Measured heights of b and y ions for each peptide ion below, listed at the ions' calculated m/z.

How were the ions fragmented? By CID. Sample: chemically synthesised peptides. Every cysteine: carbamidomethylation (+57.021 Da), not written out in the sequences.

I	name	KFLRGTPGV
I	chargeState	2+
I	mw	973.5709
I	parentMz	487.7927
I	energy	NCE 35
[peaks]
  175.108[20] = y2
  272.160[630] = y3
  273.182[70] = b4++
  276.171[40] = b2
  350.211[20] = y7++
  352.216[10] = b6++
  373.208[30] = y4
  389.255[30] = b3
  400.742[110] = b7++
  423.745[40] = y8++
  429.253[330] = b8++
  430.230[60] = y5
  545.356[100] = b4
  586.331[90] = y6
  602.377[50] = b5
  699.415[460] = y7
  703.425[550] = b6
  846.483[1000] = y8
  857.499[70] = b8
END

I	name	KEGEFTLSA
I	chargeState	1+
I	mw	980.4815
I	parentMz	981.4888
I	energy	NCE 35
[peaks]
  315.166[10] = b3
  444.209[80] = b4
  591.277[180] = b5
  692.325[290] = b6
  724.351[50] = y7
  805.409[1000] = b7
  853.394[40] = y8
  892.441[790] = b8
END

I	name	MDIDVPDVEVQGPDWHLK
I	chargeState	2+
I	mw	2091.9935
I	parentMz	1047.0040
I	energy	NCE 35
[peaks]
  397.256[20] = y3
  475.186[70] = b4
  540.285[30] = y9++
  574.254[120] = b5
  583.335[80] = y4
  671.307[10] = b6
  760.381[280] = y13++
  786.334[20] = b7
  795.415[60] = y6
  809.915[210] = y14++
  852.436[210] = y7
  867.428[60] = y15++
  885.402[30] = b8
  923.970[180] = y16++
  980.495[70] = y8
  981.484[30] = y17++
  1014.445[90] = b9
  1079.563[120] = y9
  1113.513[40] = b10
  1208.606[160] = y10
  1241.572[50] = b11
  1298.593[20] = b12
  1307.674[80] = y11
  1422.701[30] = y12
  1510.673[30] = b14
  1519.754[1000] = y13
  1618.822[20] = y14
  1833.811[10] = b16
END

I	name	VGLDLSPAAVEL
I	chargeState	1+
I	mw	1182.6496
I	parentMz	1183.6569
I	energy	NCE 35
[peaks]
  385.208[10] = b4
  498.292[10] = b5
  585.324[40] = b6
  599.340[700] = y6
  682.377[20] = b7
  686.372[190] = y7
  753.414[110] = b8
  799.456[50] = y8
  824.451[420] = b9
  914.483[20] = y9
  923.520[1000] = b10
  1027.567[20] = y10
  1052.562[640] = b11
END

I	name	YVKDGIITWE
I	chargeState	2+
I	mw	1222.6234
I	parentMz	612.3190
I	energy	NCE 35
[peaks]
  263.139[180] = b2
  334.140[390] = y2
  391.234[60] = b3
  435.187[390] = y3
  445.753[30] = b8++
  481.253[50] = y8++
  506.261[90] = b4
  530.787[20] = y9++
  538.792[300] = b9++
  548.271[400] = y4
  563.282[50] = b5
  661.356[30] = y5
  676.366[450] = b6
  718.377[40] = y6
  789.451[890] = b7
  833.404[160] = y7
  890.498[670] = b8
  961.499[1000] = y8
  1060.567[20] = y9
  1076.578[250] = b9
END

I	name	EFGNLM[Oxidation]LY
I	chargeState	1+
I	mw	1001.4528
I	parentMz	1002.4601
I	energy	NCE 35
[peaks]
  442.201[208] = y3
  555.285[132] = y4
  561.267[113] = b5
  669.328[57] = y5
  708.302[453] = b6
  726.349[170] = y6
  821.386[1000] = b7
  873.417[19] = y7
END

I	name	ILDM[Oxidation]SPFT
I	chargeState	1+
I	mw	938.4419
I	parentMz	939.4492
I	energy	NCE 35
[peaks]
  267.134[20] = y2
  342.202[70] = b3
  364.187[320] = y3
  451.219[270] = y4
  489.238[150] = b4
  576.270[950] = b5
  598.254[150] = y5
  673.323[80] = b6
  713.281[480] = y6
  820.391[1000] = b7
  826.365[110] = y7
END

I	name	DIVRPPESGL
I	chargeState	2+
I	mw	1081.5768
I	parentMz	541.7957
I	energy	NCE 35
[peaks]
  189.123[30] = y2
  229.118[180] = b2
  276.155[50] = y3
  328.187[70] = b3
  404.222[20] = b7++
  405.198[10] = y4
  427.740[160] = y8++
  447.738[30] = b8++
  476.248[100] = b9++
  484.288[1000] = b4
  502.251[30] = y5
  581.341[20] = b5
  599.304[920] = y6
  755.405[220] = y7
  807.436[90] = b7
  854.473[410] = y8
  894.468[50] = b8
  951.489[60] = b9
END

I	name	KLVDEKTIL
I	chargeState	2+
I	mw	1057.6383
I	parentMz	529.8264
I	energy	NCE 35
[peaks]
  242.186[120] = b2
  245.186[130] = y2
  341.255[380] = b3
  346.234[30] = y3
  357.213[30] = b6++
  359.703[10] = y6++
  407.737[70] = b7++
  409.237[10] = y7++
  456.282[750] = b4
  464.279[1000] = b8++
  465.779[30] = y8++
  474.329[140] = y4
  585.324[360] = b5
  603.371[470] = y5
  713.419[560] = b6
  718.398[240] = y6
  814.467[160] = b7
  817.467[500] = y7
  927.551[90] = b8
  930.551[390] = y8
END